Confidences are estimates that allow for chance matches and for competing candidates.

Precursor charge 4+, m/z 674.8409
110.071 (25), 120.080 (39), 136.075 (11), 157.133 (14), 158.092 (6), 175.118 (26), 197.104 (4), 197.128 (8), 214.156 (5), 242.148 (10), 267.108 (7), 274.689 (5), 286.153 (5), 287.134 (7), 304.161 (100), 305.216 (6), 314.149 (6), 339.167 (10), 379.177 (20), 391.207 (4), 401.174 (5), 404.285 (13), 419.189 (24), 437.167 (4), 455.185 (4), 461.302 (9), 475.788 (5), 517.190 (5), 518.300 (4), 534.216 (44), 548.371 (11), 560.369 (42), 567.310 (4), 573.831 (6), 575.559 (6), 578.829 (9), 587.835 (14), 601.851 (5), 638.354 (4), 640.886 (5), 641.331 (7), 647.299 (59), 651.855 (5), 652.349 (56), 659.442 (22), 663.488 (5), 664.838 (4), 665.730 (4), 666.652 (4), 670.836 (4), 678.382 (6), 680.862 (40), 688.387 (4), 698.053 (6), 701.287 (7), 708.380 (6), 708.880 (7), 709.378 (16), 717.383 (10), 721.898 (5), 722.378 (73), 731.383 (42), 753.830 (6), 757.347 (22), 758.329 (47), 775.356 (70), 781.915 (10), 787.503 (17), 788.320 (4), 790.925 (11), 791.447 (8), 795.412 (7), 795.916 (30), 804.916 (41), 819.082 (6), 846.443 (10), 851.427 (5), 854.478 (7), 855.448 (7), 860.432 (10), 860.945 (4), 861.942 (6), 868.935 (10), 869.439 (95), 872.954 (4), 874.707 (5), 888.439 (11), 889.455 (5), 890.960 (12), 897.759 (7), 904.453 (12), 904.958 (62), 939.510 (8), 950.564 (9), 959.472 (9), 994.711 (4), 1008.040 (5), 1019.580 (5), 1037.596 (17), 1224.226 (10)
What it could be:
  [+304.2071]-VGVVQYSHEGTFEAIQLDDER	secure
Molecular formula: C112[13C]7H183N29[15N]2O40
Monoisotopic mass: 2695.3414 Da
Mass error: -2.6 ppm
Backbone bonds with an ion: 20 of 20
Neutral mass: 2695.334 Da
Ion assignments:
110.071 imm H
120.080 imm F
136.075 imm Y
158.092 y1-NH3
175.118 y1
214.156 internal IQ-CO
242.148 internal IQ
267.108 internal HE
286.153 y2-H2O
287.134 y2-NH3
304.161 y2
305.216 cleaved tag
379.177 y6-H2O²⁺
401.174 y3-H2O
404.285 b1
419.189 y3
461.302 b2
517.190 y4-NH3
534.216 y4
560.369 b3
578.829 b8-H2O²⁺
587.835 b8²⁺
647.299 y5
652.349 b9²⁺
659.442 b4
680.862 b10²⁺
722.378 b11-H2O²⁺
731.383 b11²⁺
757.347 y6-H2O
758.329 y6-NH3
775.356 y6
787.503 b5
795.916 b12-H2O²⁺
804.916 b12²⁺
860.432 b13-H2O²⁺
869.439 b13²⁺
888.439 y7
904.958 b14²⁺
950.564 b6
959.472 y8
1019.580 b7-H2O
1037.596 b7

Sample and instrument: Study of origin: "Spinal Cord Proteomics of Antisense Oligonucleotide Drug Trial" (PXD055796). The biological material was derived from Homo sapiens. Experimental condition: run type: fraction series; material: spinal cord tissue; extract: high-pH reversed-phase peptide fraction; fraction: 58. enzyme=trypsin. The peptide ions were fragmented by HCD; the mass spectrometer was Orbitrap Astral.